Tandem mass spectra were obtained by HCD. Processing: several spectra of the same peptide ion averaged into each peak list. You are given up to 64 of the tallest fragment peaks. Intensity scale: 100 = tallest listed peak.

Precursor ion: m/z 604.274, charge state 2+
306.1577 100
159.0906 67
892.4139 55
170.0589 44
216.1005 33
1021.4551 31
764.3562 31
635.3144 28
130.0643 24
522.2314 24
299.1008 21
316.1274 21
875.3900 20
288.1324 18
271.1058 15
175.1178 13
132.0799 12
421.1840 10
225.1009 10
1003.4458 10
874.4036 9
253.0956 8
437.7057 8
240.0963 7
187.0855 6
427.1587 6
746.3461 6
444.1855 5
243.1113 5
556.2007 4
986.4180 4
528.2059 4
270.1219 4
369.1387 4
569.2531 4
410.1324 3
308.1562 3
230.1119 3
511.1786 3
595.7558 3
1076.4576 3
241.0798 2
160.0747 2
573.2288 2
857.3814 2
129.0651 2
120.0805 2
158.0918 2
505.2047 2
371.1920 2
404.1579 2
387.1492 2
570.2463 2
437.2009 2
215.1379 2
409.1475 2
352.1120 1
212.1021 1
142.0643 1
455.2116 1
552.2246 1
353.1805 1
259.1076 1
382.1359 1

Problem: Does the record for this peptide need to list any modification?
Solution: No.

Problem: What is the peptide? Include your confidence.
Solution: WEQELTDMR 0.99

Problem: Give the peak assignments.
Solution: y1-NH3 at 158.0918 | imm W at 159.0906 | y1 at 175.1178 | int LT at 215.1379 | a2 at 288.1324 | y2 at 306.1577 | b2 at 316.1274 | int QEL-H2O at 353.1805 | int EQE-H2O at 369.1387 | int QEL at 371.1920 | int EQE at 387.1492 | y3-NH3 at 404.1579 | y3 at 421.1840 | b3-NH3 at 427.1587 | y7-H2O++ at 437.7057 | b3 at 444.1855 | y4-NH3 at 505.2047 | y4 at 522.2314 | b4-NH3 at 556.2007 | b4 at 573.2288 | precursor-NH3++ at 595.7558 | y5 at 635.3144 | y6-H2O at 746.3461 | y6 at 764.3562 | y7-H2O at 874.4036 | y7-NH3 at 875.3900 | y7 at 892.4139 | y8-H2O at 1003.4458 | y8 at 1021.4551

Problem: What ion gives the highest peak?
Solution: The peak at m/z 306.1577 is y2: the last 2 residues (MR), charge 1+.

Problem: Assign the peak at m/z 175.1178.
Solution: The m/z 175.1178 peak is y1, meaning the last residue (R), charge 1+.

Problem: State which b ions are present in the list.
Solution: b2, b3 and b4.